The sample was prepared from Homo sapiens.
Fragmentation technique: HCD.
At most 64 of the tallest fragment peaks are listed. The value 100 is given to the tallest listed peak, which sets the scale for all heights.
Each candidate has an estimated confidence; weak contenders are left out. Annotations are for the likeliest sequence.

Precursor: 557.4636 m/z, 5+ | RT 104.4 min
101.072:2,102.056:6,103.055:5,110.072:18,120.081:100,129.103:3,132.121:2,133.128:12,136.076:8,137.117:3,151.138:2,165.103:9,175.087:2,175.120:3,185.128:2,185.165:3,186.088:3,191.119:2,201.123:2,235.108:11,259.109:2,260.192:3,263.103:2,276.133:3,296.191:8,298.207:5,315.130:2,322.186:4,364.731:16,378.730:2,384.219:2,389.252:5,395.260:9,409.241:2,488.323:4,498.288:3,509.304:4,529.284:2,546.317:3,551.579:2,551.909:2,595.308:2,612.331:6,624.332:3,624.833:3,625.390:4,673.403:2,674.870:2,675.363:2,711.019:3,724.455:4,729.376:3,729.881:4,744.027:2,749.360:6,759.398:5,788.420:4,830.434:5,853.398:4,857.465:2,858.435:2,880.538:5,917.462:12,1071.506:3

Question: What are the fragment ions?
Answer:
| m/z | ion |
|---|---|
| 175.120 | y(1) +R |
| 389.252 | y(3) +TI |
| 488.323 | y(4) +V |
| 625.390 | y(5) +H |
| 724.455 | y(6) +V |
| 880.538 | y(8) +GV |
| 509.304 | y(9)++ +H |
| 674.870 | y(12)++ +ETT |
| 857.465 | y(15)++ +HDI |
| 711.019 | y(18)+++ +C[Carbamidomethyl]QE |
| 749.360 | y(19)+++ +D |
| 276.133 | b(2) +FQ |
| 259.109 | b(2)-NH3 |
| 201.123 | int. VT |
| 235.108 | int. DF-CO |
| 263.103 | int. DF |
| 101.072 | imm. Q |
| 102.056 | imm. E |
| 110.072 | imm. H |
| 120.081 | imm. F |

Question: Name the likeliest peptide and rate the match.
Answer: FQDFDC[Carbamidomethyl]QEHDIETTHGVVHVTIR
Estimated confidence: firm, 99%
Competing matches: none

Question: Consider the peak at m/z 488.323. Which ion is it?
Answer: The ion y(4) gives the peak at m/z 488.323; it corresponds to the last 4 residues (VTIR), charge 1+.

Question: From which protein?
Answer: Protein NDRG3 (NDRG3, Q9UGV2), residues 25 to 47.